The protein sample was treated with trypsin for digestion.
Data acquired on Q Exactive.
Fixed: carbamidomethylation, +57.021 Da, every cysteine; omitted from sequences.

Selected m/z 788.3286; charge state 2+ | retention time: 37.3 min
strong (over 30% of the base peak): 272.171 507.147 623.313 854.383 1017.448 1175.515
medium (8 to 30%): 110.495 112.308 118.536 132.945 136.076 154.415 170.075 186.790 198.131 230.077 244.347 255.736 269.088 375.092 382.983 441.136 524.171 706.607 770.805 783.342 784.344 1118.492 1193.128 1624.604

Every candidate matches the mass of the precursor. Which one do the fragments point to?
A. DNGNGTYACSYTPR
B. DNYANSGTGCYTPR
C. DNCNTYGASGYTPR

Answer: A (DNGNGTYACSYTPR). Tally of matched b and y ions: 8 for A, 3 for B and 2 for C.

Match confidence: 99%
Fragment ions:
- imm. Y, 136.076
- b2, 230.077
- b3-H2O, 269.088
- y2, 272.171
- b5-NH3, 441.136
- y5, 623.313
- y6, 783.342
- y7, 854.383
- y8, 1017.448
- y9, 1118.492
- y10, 1175.515